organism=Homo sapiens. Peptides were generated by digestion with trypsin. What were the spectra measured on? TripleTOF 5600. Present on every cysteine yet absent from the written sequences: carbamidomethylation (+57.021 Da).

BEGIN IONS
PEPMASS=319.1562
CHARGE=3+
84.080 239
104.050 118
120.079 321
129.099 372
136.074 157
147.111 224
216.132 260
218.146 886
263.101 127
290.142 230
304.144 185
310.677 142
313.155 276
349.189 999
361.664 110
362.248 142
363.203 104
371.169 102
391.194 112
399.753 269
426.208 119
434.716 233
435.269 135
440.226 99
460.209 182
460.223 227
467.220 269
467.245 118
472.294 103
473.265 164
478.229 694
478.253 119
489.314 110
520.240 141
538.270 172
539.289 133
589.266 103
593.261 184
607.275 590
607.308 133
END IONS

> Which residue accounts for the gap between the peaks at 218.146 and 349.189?
They sit 131.043 apart, and that matches methionine (M) (residue mass 131.040).

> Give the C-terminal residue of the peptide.
That is lysine (K).

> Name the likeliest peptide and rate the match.
1. SKFDEMAK [0.99]

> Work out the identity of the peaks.
y3 = 349.189, y2 = 218.146, b4 = 478.229, b5 = 607.275, Imm-F = 120.079, parent-H2O+++ = 313.155, b2 = 216.132, Imm-K-NH3 = 84.080, y7++ = 434.716, b4-H2O = 460.223, y1 = 147.111, b5++ = 304.144, y5 = 593.261, internal KFDE = 520.240, internal FD = 263.101, y7-NH3++ = 426.208, y6-H2O++ = 361.664, b3 = 363.203, b5-H2O = 589.266

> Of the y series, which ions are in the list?
y1, y2, y3, y5 and y7.